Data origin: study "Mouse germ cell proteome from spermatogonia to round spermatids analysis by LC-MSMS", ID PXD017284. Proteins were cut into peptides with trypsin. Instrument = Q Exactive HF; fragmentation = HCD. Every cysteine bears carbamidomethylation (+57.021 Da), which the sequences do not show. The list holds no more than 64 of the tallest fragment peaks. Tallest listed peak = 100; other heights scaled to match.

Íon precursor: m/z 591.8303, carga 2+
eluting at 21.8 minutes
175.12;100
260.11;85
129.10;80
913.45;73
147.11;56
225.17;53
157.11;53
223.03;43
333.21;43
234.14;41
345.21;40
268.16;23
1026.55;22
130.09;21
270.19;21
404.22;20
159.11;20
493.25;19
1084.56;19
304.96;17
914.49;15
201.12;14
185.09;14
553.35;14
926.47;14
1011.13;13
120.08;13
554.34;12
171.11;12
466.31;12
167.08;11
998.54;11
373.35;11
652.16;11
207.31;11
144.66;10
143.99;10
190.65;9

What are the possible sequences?
RIPVSPEQTR
Match confidence: 99%

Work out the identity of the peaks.
157.11	y1-H2O
175.12	y1
270.19	b2
404.22	y3
466.31	b4
553.35	b5
1026.55	y9

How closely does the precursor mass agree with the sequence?
Taking 591.8331 as the calculated m/z, the error equals -4.8 ppm.

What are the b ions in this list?
b2, b4 and b5.

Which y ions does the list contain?
y1, y3 and y9.